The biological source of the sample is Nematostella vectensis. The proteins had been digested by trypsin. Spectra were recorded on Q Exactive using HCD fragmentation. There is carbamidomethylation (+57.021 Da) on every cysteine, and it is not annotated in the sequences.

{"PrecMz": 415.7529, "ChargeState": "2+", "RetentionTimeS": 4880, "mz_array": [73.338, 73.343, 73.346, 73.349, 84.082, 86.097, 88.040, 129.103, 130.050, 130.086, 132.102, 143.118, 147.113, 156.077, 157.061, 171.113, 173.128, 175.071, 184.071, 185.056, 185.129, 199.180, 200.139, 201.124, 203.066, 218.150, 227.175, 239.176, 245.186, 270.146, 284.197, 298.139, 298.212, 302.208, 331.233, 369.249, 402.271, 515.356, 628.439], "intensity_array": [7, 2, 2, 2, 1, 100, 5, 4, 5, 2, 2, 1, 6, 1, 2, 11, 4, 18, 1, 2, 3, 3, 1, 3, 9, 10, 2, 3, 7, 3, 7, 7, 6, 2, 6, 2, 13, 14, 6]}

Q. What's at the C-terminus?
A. Lysine, symbol K.

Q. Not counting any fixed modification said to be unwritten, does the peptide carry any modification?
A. No, there is none to report.

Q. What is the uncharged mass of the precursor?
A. Multiplying (m/z − 1.00728) by 2 gives a neutral mass of 829.491 Da.

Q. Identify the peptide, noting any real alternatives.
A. DSLLALAK (high, 99%)

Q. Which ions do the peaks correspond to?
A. 84.082 (K-NH3 immonium) | 86.097 (L/I immonium) | 88.040 (a1) | 129.103 (y1-H2O) | 130.086 (y1-NH3) | 147.113 (y1) | 175.071 (a2) | 185.056 (b2-H2O) | 185.129 (internal-LA) | 199.180 (internal-LL-CO) | 200.139 (y2-H2O) | 201.124 (y2-NH3) | 203.066 (b2) | 218.150 (y2) | 227.175 (internal-LL) | 298.139 (b3-H2O) | 298.212 (internal-LLA) | 331.233 (y3) | 369.249 (internal-LALA) | 402.271 (y4) | 515.356 (y5) | 628.439 (y6)

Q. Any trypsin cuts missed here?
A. There are none.